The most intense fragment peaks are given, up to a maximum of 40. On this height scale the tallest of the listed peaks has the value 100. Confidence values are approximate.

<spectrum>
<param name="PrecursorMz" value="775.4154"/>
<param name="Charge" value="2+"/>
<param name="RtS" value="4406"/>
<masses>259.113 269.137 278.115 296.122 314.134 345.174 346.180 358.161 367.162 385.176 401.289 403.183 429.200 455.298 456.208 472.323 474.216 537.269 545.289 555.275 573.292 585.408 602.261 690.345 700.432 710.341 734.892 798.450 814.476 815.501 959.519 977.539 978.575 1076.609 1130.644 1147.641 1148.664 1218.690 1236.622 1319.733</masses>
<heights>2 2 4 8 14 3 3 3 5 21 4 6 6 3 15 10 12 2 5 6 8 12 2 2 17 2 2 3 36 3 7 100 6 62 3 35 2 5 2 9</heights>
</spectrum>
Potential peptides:
1. ETTAAVYNDIALLR (0.99)
Formula: C68H112N18O23; Calculated monoisotopic mass: 1548.8148 Da; Error: +1.0 ppm; Intensity explained: 87%; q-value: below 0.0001; From protein: trypsin (habp2, A0A8D0D7H9); Position in protein: 472-485; Observed mass: 1548.816 Da
Peaks accounted for: 278.115 is YN internal | 314.134 is b3-H2O | 345.174 is TTAA internal | 385.176 is b4-H2O | 401.289 is y3 | 403.183 is b4 | 455.298 is y4-NH3 | 456.208 is b5-H2O | 472.323 is y4 | 474.216 is b5 | 545.289 is a6 | 555.275 is b6-H2O | 573.292 is b6 | 585.408 is y5 | 700.432 is y6 | 814.476 is y7 | 959.519 is y8-H2O | 977.539 is y8 | 1076.609 is y9 | 1147.641 is y10 | 1218.690 is y11 | 1319.733 is y12

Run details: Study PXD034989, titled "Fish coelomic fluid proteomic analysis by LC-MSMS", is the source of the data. Digestion: trypsin. Recorded on timsTOF Pro.